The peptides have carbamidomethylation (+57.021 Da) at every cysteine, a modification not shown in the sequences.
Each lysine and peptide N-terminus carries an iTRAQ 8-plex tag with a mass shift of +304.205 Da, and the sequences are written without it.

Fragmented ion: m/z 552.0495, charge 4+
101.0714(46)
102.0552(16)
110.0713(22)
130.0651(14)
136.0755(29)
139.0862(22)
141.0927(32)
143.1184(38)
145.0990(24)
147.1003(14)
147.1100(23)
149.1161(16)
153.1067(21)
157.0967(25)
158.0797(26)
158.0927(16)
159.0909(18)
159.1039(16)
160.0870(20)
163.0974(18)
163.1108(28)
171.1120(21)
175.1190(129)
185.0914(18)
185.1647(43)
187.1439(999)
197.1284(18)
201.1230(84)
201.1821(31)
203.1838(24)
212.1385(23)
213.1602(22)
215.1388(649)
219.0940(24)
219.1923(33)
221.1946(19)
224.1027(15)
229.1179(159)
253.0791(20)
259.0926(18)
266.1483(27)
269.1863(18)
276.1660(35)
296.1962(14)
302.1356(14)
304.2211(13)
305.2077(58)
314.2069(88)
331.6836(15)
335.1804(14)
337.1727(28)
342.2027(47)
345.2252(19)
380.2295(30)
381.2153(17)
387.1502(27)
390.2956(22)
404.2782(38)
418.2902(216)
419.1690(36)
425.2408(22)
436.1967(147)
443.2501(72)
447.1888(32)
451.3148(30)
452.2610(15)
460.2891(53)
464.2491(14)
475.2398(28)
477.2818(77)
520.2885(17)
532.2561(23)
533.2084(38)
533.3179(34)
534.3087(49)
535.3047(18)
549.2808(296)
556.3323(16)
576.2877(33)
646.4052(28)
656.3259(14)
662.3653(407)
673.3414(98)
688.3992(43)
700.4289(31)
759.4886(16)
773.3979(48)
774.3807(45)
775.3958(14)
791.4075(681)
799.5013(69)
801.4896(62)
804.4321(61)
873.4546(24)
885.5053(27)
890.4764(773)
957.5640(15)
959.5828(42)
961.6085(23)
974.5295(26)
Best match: LPSSDVAVGTTVTPTGWGR
Est. probability: 90%
Modifications: only the fixed ones | Formula: C90[13C]7H157N26[15N]O31 | Theoretical neutral mass: 2204.1744 Da | Explained intensity: 11% | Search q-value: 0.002 | Precursor neutral mass: 2204.169 Da | Order not fixed by the main ion series: P2-D5, V6-A7, V8-T11, G16-G18
Fragment assignments: 175.1190 (y1), 475.2398 (y4), 576.2877 (y5), 673.3414 (y6), 337.1727 (y6^2), 774.3807 (y7), 873.4546 (y8), 418.2902 (b1), 804.4321 (b5), 974.5295 (b7), 158.0927 (y1-NH3), 656.3259 (y6-NH3), 885.5053 (b6-H2O), 390.2956 (a1), 159.0909 (W immonium)

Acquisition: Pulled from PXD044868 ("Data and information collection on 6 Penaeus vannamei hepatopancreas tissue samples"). Organism: Penaeus vannamei. Conditions of this sample: material: hepatopancreas; treatment: white spot syndrome virus infection; time: 12 h post infection. Protease: trypsin. The experiment used Q Exactive HF as its mass spectrometer.